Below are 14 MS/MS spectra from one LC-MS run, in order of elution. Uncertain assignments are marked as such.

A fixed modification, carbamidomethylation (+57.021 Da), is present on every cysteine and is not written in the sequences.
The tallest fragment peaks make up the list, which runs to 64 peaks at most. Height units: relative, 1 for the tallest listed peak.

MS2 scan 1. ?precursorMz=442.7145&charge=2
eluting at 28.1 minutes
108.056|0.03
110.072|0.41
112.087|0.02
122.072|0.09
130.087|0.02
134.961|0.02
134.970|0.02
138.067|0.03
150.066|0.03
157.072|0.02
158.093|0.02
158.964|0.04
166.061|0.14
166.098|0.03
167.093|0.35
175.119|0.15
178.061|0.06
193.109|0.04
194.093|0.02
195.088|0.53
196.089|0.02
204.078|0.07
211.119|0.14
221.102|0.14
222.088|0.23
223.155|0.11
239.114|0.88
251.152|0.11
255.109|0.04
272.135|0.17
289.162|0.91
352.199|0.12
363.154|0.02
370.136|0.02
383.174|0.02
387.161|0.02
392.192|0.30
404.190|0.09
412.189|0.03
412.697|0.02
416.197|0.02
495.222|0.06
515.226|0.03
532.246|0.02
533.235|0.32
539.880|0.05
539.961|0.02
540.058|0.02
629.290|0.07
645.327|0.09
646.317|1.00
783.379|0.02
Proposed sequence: THLEN[Deamidated]NR (99%)
Modifications: deamidation on N5 | Cleavages seen: 6 of 6
Fragment assignments:
ion	m/z
y5	646.317
y2	289.162
b2	239.114
imm. H	110.072
y4	533.235
y6²⁺	392.192
y2-NH3	272.135
y1	175.119
b2-H2O	221.102
a2	211.119
b3	352.199
int. HL	251.152
int. HL-CO	223.155
y3	404.190
y5-NH3	629.290
int. HLEN[Deamidated]	495.222
y4-H2O	515.226
y1-NH3	158.093
y3-NH3	387.161
y6	783.379
imm. R-NH3	112.087

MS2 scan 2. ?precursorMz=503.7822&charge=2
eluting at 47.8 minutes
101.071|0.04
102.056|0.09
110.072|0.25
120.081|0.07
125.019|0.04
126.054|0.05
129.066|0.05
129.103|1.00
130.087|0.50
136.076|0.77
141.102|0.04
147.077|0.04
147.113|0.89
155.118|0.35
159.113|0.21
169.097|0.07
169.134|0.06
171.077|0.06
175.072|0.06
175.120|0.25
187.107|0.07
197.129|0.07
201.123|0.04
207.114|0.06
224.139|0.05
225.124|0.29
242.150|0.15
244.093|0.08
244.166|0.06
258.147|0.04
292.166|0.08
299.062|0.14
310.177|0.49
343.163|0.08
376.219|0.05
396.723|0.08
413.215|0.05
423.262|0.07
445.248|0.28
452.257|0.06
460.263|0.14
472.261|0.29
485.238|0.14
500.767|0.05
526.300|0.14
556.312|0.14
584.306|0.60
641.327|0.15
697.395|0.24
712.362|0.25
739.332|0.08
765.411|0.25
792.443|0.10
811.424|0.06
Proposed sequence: [Delta:H(2)C(2)]-SKENVLYK (90%)
Modifications: an acetaldehyde adduct on the N-terminus | Cleavages seen: 5 of 7
Fragment assignments:
ion	m/z
y1-H2O	129.103
y1	147.113
imm. Y	136.076
b5	584.306
y1-NH3	130.087
y2	310.177
b2-NH3	225.124
y6	765.411
b6	697.395
b2	242.150
a5	556.312
b4	485.238
imm. E	102.056
y2-H2O	292.166
int. ENV	343.163
int. EN	244.093
y3	423.262
b2-H2O	224.139
int. KE	258.147

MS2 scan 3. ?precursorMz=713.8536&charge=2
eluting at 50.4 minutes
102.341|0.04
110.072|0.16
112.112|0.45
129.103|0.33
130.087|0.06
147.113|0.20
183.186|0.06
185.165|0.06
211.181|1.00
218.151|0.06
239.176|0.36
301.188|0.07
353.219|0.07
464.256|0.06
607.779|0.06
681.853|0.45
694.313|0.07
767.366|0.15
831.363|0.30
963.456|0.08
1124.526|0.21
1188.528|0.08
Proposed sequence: [Delta:H(2)C(2)]-VINDKHDDVM[Oxidation]AK (85%)
Modifications: an acetaldehyde adduct on the N-terminus and oxidation on M10 | Cleavages seen: 7 of 11
Fragment assignments:
ion	m/z
a2	211.181
prec-CH4SO²⁺	681.853
b2	239.176
y1-H2O	129.103
y7	831.363
y1	147.113
imm. H	110.072
y7-CH4SO	767.366
y10	1188.528
b8	963.456
y3-CH4SO	301.188
y6	694.313
b3	353.219
y2	218.151
y4	464.256
y1-NH3	130.087

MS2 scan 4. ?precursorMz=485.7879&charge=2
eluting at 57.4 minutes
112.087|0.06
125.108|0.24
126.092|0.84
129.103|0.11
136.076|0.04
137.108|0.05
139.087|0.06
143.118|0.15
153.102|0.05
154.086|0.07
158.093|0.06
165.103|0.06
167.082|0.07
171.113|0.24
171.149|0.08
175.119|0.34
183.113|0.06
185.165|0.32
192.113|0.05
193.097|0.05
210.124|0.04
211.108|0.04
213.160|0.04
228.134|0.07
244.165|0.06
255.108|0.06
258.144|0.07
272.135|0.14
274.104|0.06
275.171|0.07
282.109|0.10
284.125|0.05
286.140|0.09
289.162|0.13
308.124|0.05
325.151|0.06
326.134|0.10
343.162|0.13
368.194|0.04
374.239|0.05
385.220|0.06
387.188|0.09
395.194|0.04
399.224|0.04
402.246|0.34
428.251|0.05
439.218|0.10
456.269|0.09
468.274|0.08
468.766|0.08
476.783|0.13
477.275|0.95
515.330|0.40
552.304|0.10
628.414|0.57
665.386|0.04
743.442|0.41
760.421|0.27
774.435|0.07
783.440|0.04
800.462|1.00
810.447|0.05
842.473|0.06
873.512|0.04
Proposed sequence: [Acetyl]-KGDLLLNR (90%)
Modifications: acetylation on the N-terminus | Cleavages seen: 7 of 7
Fragment assignments:
ion	m/z
y7	800.462
prec-NH3²⁺	477.275
y5	628.414
y6	743.442
y4	515.330
y3	402.246
y1	175.119
b1	171.113
a1	143.118
y2-NH3	272.135
prec-H2O²⁺	476.783
y2	289.162
b3	343.162
b3-NH3	326.134
b4-NH3	439.218
b5-NH3	552.304
int. GDL	286.140
b2	228.134
y1-NH3	158.093
y3-NH3	385.220
b3-H2O	325.151
imm. R-NH3	112.087
b2-H2O	210.124
int. GDLL	399.224
b2-NH3	211.108
y7-NH3	783.440
b6-NH3	665.386

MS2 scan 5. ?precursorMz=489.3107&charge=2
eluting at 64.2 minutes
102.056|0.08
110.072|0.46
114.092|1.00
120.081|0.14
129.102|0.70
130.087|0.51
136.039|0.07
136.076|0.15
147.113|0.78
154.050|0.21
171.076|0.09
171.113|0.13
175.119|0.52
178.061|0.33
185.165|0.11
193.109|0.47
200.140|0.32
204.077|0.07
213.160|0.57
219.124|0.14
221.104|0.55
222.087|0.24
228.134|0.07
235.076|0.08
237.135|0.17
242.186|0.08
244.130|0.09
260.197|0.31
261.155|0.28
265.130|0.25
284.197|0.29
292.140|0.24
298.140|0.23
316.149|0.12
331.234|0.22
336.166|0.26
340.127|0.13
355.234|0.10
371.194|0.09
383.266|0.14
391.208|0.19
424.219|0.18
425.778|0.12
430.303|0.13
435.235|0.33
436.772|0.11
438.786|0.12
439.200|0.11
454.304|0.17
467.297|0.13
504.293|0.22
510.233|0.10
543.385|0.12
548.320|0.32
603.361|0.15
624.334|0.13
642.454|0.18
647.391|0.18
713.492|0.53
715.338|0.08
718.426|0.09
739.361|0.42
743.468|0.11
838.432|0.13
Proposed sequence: [Delta:H(2)C(2)]-THAVLVALK (80%)
Fragment assignments:
ion	m/z
y1	147.113
y1-H2O	129.102
y7	713.492
y1-NH3	130.087
imm. H	110.072
b4	435.235
b5	548.320
y2	260.197
int. AVL	284.197
b3	336.166
b2	265.130
y3	331.234
y6	642.454
b6	647.391
a2	237.135
int. AVLV	383.266
y4	430.303
y8²⁺	425.778
y5	543.385
b7	718.426
y2-H2O	242.186

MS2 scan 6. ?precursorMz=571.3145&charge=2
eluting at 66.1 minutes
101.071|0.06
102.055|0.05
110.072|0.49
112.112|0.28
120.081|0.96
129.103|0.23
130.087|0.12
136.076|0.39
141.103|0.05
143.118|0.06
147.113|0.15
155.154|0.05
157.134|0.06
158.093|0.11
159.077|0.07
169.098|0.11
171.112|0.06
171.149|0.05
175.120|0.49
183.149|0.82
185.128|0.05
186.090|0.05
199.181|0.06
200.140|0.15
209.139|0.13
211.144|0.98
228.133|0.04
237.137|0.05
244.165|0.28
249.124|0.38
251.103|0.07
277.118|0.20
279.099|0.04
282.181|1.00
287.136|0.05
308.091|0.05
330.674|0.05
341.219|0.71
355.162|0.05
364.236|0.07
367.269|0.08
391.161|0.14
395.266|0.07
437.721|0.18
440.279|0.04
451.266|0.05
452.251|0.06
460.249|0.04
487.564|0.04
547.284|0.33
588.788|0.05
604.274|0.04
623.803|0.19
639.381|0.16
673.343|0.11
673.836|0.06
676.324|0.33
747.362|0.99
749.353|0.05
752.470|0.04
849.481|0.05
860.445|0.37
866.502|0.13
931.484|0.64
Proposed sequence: [Delta:H(2)C(2)]-LAAIAESGVER (85%)
Modifications: an acetaldehyde adduct on the N-terminus | Cleavages seen: 7 of 10
Fragment assignments:
ion	m/z
b3	282.181
y7	747.362
b2	211.144
a2	183.149
y9	931.484
y1	175.120
y8	860.445
y6	676.324
y5	547.284
a1	112.112
y1-NH3	158.093
a4	367.269
b4	395.266
int. AI-CO	157.134
int. AI	185.128
y2-NH3	287.136
imm. E	102.055
y4	460.249

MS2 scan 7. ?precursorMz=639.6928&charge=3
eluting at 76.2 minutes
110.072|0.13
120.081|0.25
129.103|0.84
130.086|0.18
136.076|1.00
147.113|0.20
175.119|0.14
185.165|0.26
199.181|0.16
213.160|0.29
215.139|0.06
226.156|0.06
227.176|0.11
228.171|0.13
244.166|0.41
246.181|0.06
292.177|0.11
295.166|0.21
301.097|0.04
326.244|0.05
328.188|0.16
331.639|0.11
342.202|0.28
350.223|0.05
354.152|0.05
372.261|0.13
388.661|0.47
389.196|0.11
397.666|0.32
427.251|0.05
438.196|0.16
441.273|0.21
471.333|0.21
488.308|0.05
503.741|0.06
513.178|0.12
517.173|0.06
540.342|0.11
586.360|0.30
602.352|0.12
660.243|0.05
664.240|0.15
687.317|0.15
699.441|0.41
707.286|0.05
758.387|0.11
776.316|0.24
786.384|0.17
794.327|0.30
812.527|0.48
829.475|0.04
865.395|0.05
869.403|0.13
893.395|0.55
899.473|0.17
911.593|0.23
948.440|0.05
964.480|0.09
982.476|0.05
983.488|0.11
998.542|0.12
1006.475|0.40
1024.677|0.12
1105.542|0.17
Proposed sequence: RYCP[Oxidation]NSVLVIIDVKPK (70%)
Fragment assignments:
ion	m/z
imm. Y	136.076
y1-H2O	129.103
b7	893.395
y7	812.527
b6-H2O²⁺	388.661
y2	244.166
y6	699.441
b8	1006.475
b6²⁺	397.666
y5	586.360
b6	794.327
int. VL	213.160
int. IID	342.202
int. VL-CO	185.165
b6-H2O	776.316
y8	911.593
y4	471.333
int. VIID	441.273
y1	147.113
y1-NH3	130.086
b9	1105.542
b7-H2O²⁺	438.196
int. IDV	328.188
int. II-CO	199.181
y3	372.261
int. VK	228.171
y9	1024.677
int. II	227.176
a2	292.177
y2-H2O	226.156
b8²⁺	503.741
int. LVI	326.244
b5²⁺	354.152
b5	707.286
a7	865.395
y6²⁺	350.223

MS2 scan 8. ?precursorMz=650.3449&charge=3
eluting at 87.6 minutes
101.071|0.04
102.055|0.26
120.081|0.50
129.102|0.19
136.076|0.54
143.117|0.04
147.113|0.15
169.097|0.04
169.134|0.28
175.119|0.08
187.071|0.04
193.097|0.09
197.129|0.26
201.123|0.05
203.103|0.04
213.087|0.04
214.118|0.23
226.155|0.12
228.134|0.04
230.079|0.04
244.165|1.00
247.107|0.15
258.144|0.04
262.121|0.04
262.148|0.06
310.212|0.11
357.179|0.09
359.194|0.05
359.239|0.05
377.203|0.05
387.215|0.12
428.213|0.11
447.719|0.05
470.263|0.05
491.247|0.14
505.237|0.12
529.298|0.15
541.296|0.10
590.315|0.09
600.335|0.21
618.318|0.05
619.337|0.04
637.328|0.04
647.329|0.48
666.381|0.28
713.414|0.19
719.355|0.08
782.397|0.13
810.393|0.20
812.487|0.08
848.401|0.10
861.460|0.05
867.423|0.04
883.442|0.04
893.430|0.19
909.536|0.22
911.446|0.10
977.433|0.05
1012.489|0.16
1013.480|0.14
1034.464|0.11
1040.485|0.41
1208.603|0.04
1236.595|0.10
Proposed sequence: [Delta:H(2)C(2)]-RFGPYYTEPVIAGLDPK (80%)
Fragment assignments:
ion	m/z
y2	244.165
imm. Y	136.076
imm. F	120.081
b5	647.329
b8	1040.485
int. PV-CO	169.134
imm. E	102.055
int. PV	197.129
y9	909.536
y6	600.335
b6	810.393
b7-H2O	893.430
y1-H2O	129.102
y7	713.414
a8	1012.489
y5	529.298
y1	147.113
a6	782.397
y2-H2O	226.155
b3	387.215
int. PVI	310.212
b10	1236.595
b7	911.446
int. AGLD	357.179
y8	812.487
y3	359.194
a10	1208.603
a5	619.337
a7	883.442
int. DP	213.087

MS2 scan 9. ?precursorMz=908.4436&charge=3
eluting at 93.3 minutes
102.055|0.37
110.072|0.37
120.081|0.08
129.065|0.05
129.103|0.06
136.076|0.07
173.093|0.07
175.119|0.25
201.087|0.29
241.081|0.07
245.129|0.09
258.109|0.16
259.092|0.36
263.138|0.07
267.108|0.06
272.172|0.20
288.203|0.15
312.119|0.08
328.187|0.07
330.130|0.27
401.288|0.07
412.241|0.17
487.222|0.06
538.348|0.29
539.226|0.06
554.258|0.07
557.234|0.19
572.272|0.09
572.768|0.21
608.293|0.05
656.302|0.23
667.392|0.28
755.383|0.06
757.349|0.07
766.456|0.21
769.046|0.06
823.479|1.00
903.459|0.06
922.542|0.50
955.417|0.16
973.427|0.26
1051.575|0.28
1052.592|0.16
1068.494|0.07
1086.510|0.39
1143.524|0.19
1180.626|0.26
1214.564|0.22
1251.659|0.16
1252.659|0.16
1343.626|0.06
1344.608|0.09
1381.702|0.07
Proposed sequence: [Acetyl]-TFEHVTSEIGAEEAEEVGVEHLLR (75%)
Fragment assignments:
ion	m/z
y7	823.479
y8	922.542
b9	1086.510
imm. H	110.072
imm. E	102.055
int. EE	259.092
y4	538.348
int. AE	201.087
y9	1051.575
y5	667.392
int. AEE	330.130
y10	1180.626
b8	973.427
y1	175.119
b5	656.302
b11	1214.564
y6	766.456
b4	557.234
b10	1143.524
y7²⁺	412.241
int. GAE	258.109
y11+i	1252.659
y11	1251.659
b8-H2O	955.417
y2	288.203
b10²⁺	572.272
int. AEE-H2O	312.119
imm. F	120.081
a2	263.138
b6	757.349
y3	401.288
b9-H2O	1068.494
int. EE-H2O	241.081
int. AE-CO	173.093
y13²⁺	755.383
b12	1343.626
b4-H2O	539.226
b8²⁺	487.222
int. EH	267.108
int. GA	129.065

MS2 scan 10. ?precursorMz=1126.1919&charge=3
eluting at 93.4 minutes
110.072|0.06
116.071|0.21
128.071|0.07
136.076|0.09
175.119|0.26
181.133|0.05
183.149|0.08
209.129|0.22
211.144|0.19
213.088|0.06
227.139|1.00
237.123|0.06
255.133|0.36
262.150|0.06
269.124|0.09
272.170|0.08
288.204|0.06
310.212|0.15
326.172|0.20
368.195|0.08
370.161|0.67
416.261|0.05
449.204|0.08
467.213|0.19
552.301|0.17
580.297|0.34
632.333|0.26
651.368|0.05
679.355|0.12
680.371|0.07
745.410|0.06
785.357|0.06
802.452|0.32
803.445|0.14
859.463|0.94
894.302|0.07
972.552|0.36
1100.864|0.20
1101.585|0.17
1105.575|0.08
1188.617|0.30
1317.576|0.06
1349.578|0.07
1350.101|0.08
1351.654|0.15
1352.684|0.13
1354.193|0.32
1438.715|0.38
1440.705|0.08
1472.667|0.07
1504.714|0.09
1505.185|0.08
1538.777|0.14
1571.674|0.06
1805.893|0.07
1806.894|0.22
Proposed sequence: [Delta:H(2)C(2)]-EVDPLVYNM[Oxidation]SHEDPGNVSYSEIGGLSEQIR (85%)
Modifications: an acetaldehyde adduct on the N-terminus and oxidation on M9 | Cleavages seen: 17 of 29
Fragment assignments:
ion	m/z
a2	227.139
y8	859.463
b3	370.161
y13	1438.715
y9	972.552
b2	255.133
b5	580.297
y7	802.452
y11	1188.617
y1	175.119
y5	632.333
int. DPL	326.172
b4	467.213
int. PL	211.144
y10	1101.585
a5	552.301
int. PLV	310.212
b6	679.355
int. PGN	269.124
imm. Y	136.076
int. PL-CO	183.149
b4-H2O	449.204
int. PGNV	368.195
y17	1805.893
b27-NH3²⁺	1472.667
a1	128.071
y6	745.410
int. DP	213.088
b13	1571.674
b2-H2O	237.123
y2	288.204
imm. H	110.072
y3	416.261
a6	651.368

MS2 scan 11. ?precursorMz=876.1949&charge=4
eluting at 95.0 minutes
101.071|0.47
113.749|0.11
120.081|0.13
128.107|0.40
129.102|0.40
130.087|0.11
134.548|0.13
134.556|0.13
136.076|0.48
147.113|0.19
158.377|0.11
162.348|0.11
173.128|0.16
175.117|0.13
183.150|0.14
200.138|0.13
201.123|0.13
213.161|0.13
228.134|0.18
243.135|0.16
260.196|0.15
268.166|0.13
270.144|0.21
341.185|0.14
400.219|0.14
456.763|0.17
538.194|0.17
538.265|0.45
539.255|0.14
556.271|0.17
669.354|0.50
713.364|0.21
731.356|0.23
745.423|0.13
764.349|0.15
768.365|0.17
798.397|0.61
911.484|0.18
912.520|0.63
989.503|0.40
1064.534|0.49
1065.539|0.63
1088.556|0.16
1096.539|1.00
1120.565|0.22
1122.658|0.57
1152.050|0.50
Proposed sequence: [Acetyl]-LNATNIELATVQPGQNFHM[Oxidation]FTKEELEEVIK (30%); else [Acetyl]-LNATNIELATVQP[Oxidation]GQNFHMFTKEELEEVIK (10%)
Fragment assignments for the first candidate:
ion	m/z
y18²⁺	1096.539
b7	798.397
b6	669.354
y19-NH3²⁺	1152.050
y18-CH4SO²⁺	1064.534
imm. Q	101.071
b5-H2O	538.265
a1	128.107
y1-H2O	129.102
y18³⁺	731.356
b2	270.144
y1	147.113
b8	911.484
int. NI	228.134
b5	556.271
int. TV-CO	173.128
int. IE	243.135
y2	260.196
int. ATNI	400.219
b3	341.185
imm. F	120.081
int. TV	201.123
int. NI-CO	200.138
int. VI	213.161
y1-NH3	130.087

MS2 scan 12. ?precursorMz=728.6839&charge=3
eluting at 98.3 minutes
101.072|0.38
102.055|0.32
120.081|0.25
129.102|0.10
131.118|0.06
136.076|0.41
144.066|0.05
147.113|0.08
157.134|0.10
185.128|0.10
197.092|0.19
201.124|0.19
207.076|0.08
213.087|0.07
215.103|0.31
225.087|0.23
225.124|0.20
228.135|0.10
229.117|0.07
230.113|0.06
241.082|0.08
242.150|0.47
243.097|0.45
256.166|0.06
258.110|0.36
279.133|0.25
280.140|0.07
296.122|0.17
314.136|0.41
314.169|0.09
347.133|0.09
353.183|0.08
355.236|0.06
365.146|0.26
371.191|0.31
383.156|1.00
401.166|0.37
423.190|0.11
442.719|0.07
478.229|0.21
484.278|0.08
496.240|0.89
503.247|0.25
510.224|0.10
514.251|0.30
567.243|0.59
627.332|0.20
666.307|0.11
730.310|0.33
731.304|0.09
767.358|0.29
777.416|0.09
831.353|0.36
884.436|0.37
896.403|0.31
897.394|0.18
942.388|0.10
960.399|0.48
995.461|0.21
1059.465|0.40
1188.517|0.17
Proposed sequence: [Acetyl]-EAASILQELQVETYGSM[Oxidation]EK (85%)
Modifications: acetylation on the N-terminus and oxidation on M17 | Cleavages seen: 14 of 18
Fragment assignments:
ion	m/z
b4-H2O	383.156
b5-H2O	496.240
y5	567.243
y8	960.399
int. LQ	242.150
b2	243.097
b3	314.136
imm. Y	136.076
y9	1059.465
imm. Q	101.072
b8	884.436
b4	401.166
y7	831.353
int. QE	258.110
y6	730.310
imm. E	102.055
y8-CH4SO	896.403
int. LQE	371.191
a2	215.103
b5	514.251
y7-CH4SO	767.358
y5-CH4SO	503.247
b2-H2O	225.087
y9-CH4SO	995.461
b6	627.332
int. SI	201.124
b3-H2O	296.122
y6-CH4SO	666.307
y3	423.190
y8-H2O	942.388
y1-H2O	129.102
y4	510.224
int. QV	228.135
int. ILQE	484.278
y1	147.113
int. LQE-H2O	353.183
int. VE	229.117
int. AAS	230.113
int. ILQ	355.236
a1	144.066

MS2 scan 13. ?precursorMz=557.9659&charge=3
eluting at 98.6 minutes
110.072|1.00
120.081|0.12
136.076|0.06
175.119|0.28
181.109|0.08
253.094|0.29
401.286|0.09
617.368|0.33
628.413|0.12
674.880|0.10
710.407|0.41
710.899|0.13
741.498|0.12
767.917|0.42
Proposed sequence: HDADGQATLLNLLLR and a sodium ion in place of a proton (+21.982 Da), position not fixed by the fragments (90%)
Fragment assignments:
ion	m/z
imm. H	110.072
y14²⁺	767.917
y13²⁺	710.407
b2	253.094
y1	175.119
y5	628.413
y6	741.498
y12²⁺	674.880
y3	401.286

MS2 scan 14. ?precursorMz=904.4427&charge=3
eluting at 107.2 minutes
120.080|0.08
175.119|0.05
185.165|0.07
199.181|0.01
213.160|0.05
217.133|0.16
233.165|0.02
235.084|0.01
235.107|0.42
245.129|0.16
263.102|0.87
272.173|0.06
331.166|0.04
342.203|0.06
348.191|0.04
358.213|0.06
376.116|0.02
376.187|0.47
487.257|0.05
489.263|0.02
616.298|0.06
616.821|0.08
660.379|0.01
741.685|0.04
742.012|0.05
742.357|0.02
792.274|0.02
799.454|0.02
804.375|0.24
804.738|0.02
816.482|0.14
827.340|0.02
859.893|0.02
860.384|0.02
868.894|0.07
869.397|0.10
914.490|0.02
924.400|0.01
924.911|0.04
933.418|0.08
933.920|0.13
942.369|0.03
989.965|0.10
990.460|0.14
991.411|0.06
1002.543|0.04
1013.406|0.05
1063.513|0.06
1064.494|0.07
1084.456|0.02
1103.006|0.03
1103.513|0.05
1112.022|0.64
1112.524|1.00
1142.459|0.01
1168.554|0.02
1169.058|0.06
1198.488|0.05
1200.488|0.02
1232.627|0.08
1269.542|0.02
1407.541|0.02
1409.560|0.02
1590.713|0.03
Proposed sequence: DFLLPFLEEP[Oxidation]M[Oxidation]DTEADLQFRPR (75%)
Fragment assignments:
ion	m/z
y18²⁺+i	1112.524
b2	263.102
y18²⁺	1112.022
b3	376.187
a2	235.107
y13²⁺	804.375
int. PF	245.129
int. PF-CO	217.133
y6	816.482
y16²⁺+i	990.460
y15²⁺+i	933.920
y14²⁺+i	869.397
y16²⁺	989.965
imm. F	120.080
y10	1232.627
y15²⁺	933.418
y10²⁺	616.821
y14²⁺	868.894
int. PFLEE	616.298
y2	272.173
int. LPF	358.213
int. PFLE	487.257
y18-NH3²⁺	1103.513
y1	175.119
y15-NH3²⁺	924.911
y8	1002.543
a3	348.191
y13-NH3	1590.713
y18-H2O²⁺	1103.006
y14-H2O²⁺	859.893
y19²⁺	1168.554
b4	489.263
y7-NH3	914.490
y6-NH3	799.454
y14-NH3²⁺	860.384
int. P[Oxidation]M[Oxidation]D	376.116
y15-H2O²⁺	924.400

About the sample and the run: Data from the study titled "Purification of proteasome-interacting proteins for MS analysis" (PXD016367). Species sampled: Homo sapiens. Formaldehyde cross-linking, lysis with bortezomib, anti-FLAG agarose pull-down, 3xFLAG peptide elution, decrosslinking in LDS buffer, short SDS-PAGE, in-gel trypsin digestion, LC-MS/MS on Q Exactive. Sample conditions: strain: HCT116; material: cells; genotype: PSMD6-EGFP-3xFLAG knock-in (homozygous); treatment: formaldehyde cross-linking 0.2%; extract: anti-FLAG pull-down, FLAG peptide elution. Proteins were cut into peptides with trypsin. Acquisition: HCD on Q Exactive.